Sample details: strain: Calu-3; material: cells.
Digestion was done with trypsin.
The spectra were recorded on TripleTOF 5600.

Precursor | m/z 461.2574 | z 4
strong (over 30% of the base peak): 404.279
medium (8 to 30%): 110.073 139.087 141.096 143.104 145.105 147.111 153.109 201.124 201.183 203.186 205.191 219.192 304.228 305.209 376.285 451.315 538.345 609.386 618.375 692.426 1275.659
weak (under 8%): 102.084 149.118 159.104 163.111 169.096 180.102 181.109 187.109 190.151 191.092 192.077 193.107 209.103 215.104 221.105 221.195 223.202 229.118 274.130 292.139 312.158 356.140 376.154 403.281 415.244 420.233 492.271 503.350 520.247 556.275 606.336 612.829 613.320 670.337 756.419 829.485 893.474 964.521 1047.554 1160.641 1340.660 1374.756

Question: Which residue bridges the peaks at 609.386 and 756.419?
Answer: The separation is 147.033, consistent with methionine (M) with oxidation at residue mass 147.035.

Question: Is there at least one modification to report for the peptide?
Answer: Yes, it is modified: an iTRAQ 8-plex tag on the N-terminus, oxidation on M5, oxidation on M8 and an iTRAQ 8-plex tag on K11.

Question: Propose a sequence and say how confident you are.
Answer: (+304.21)-VVDLM(+15.99)AHM(+15.99)ASK(+304.21)
Chance of being right: 0.99

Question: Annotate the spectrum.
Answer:
mz,ion
110.073,immonium H
181.109,int(AH-CO)
201.124,int(DL-CO)
209.103,int(AH)
229.118,int(DL)
356.140,int(M(+15.99)AH)
376.154,int(DLM(+15.99))
376.285,a1
404.279,b1
451.315,y1
503.350,b2
538.345,y2
556.275,y7(2+)
609.386,y3
612.829,y8(2+)
618.375,b3
670.337,y9(2+)
692.426,y4-CH4SO
756.419,y4
829.485,y5-CH4SO
893.474,y5
964.521,y6
1047.554,y7-CH4SO
1160.641,y8-CH4SO
1275.659,y9-CH4SO

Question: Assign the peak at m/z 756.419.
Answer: Ion: y4. m/z: 756.419. Corresponds to the last 4 residues (MASK), charge 1+.

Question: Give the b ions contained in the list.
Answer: b1, b2 and b3.

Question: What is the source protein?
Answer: Glyceraldehyde-3-phosphate dehydrogenase (GAPDH, P04406), residues 324 to 334.